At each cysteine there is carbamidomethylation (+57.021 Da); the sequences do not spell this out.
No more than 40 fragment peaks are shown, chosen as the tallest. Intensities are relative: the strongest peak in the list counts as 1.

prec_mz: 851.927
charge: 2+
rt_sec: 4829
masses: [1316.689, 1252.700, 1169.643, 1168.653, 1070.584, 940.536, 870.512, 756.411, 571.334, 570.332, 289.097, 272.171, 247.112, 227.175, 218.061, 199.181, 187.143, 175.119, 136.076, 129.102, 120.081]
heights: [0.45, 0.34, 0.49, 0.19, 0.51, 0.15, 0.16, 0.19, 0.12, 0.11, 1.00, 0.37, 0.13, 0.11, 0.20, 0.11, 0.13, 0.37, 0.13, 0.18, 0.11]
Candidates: {"CGAVM[Oxidation]VEALWAAGVPR": "very high, 99%"}
PTMs: oxidation on M5
Chemical formula: C74H119N21O21S2
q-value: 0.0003
Fragment annotation:
| m/z | ion |
|---|---|
| 175.119 | y1 |
| 218.061 | b2 |
| 247.112 | internal VM[Oxidation] |
| 272.171 | y2 |
| 289.097 | b3 |
| 570.332 | y6 |
| 756.411 | y7 |
| 940.536 | y9 |
| 1168.653 | y11 |

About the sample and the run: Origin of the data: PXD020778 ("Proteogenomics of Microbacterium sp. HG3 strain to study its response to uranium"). Sample species: Microbacterium sp. The sample: strain: HG3. Enzyme: trypsin. The measurements were made on Q Exactive HF.